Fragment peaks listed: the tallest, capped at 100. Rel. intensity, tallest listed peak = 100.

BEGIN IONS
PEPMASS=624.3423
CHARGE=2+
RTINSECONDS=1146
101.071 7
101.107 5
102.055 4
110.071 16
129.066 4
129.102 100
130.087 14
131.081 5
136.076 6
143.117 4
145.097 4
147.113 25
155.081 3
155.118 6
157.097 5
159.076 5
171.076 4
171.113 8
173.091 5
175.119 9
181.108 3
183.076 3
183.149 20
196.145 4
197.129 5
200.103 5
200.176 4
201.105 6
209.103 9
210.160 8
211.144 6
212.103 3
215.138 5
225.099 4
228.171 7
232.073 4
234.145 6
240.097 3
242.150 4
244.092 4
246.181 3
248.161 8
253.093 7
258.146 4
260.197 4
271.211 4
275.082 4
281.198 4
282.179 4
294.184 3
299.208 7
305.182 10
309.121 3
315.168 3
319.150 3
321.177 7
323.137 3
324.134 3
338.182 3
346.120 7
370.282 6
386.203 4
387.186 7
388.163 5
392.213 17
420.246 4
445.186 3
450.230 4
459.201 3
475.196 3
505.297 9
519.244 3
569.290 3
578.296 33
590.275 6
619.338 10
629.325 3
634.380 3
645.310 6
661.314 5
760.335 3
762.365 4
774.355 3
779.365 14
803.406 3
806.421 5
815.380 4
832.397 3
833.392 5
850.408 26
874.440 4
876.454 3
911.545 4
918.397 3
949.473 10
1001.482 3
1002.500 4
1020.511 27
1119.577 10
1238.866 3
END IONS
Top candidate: KVAVAC(cam)NLSGTK (99%)
Elemental formula: C52H94N16O17S | Calculated mass: 1246.6704 Da | Precursor mass error: -0.2 ppm | Explained intensity: 51% | Bonds covered: 11 of 11 | Measured neutral mass: 1246.670 Da | Residues whose order the peaks leave open: none
What each peak is: 101.107 -> a1; 129.102 -> y1-H2O; 130.087 -> y1-NH3; 147.113 -> y1; 200.176 -> a2; 210.160 -> b2-H2O; 211.144 -> b2-NH3; 228.171 -> b2; 242.150 -> AVA internal; 248.161 -> y2; 258.146 -> LSG internal; 271.211 -> a3; 281.198 -> b3-H2O; 282.179 -> b3-NH3; 299.208 -> b3; 305.182 -> y3; 315.168 -> NLS internal; 346.120 -> AC(cam)N internal; 388.163 -> C(cam)NL internal; 392.213 -> y4; 445.186 -> VAC(cam)N internal; 459.201 -> AC(cam)NL internal; 475.196 -> C(cam)NLS internal; 505.297 -> y5; 619.338 -> y6; 779.365 -> y7; 832.397 -> y8-H2O; 833.392 -> y8-NH3; 850.408 -> y8; 949.473 -> y9; 1002.500 -> y10-H2O; 1020.511 -> y10; 1119.577 -> y11

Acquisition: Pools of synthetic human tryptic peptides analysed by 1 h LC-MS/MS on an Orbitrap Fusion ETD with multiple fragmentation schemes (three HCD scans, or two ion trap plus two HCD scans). Experimental condition: run type: standard. Fragmentation used: HCD. These are synthetic peptides, not a digest.